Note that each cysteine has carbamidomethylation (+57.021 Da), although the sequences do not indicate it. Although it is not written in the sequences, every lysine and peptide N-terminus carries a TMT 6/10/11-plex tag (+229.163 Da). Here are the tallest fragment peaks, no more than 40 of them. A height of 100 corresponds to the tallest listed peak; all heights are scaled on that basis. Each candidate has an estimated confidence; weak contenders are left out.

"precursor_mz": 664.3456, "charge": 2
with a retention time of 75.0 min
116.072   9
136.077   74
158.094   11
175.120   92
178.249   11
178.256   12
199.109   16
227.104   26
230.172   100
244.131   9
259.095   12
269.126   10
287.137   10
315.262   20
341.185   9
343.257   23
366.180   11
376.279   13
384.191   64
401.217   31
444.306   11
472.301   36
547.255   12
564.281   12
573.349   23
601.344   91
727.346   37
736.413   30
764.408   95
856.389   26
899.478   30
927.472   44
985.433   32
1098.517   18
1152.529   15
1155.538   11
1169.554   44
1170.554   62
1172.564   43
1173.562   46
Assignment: LEEYYPER, 0.99
Modifications: only the fixed ones; Molecular formula: C58[13C]4H91N12[15N]O19; Calculated monoisotopic mass: 1326.6659 Da; Backbone bonds with an ion: 6 of 7; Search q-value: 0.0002; Source protein: Porphobilinogen deaminase (hemC, B8G2M2); Precursor neutral mass: 1326.677 Da
Assigned peaks:
* 136.077 = imm Y
* 158.094 = y1-NH3
* 175.120 = y1
* 199.109 = int. PE-CO
* 227.104 = int. PE
* 230.172 = whole tag
* 259.095 = int. EE
* 287.137 = y2-NH3
* 315.262 = a1
* 343.257 = b1
* 384.191 = y3-NH3
* 401.217 = y3
* 444.306 = a2
* 472.301 = b2
* 547.255 = y4-NH3
* 564.281 = y4
* 573.349 = a3
* 601.344 = b3
* 727.346 = y5
* 736.413 = a4
* 764.408 = b4
* 856.389 = y6
* 899.478 = a5
* 927.472 = b5
* 985.433 = y7

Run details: Sample species: Desulfitobacterium hafniense DCB-2. Sample conditions: strain: DCB-2; material: cells; extract: OFF-Gel peptide fraction; fraction: 01. Proteins were digested with trypsin. Acquisition details: instrument Orbitrap Fusion Lumos, fragmentation HCD.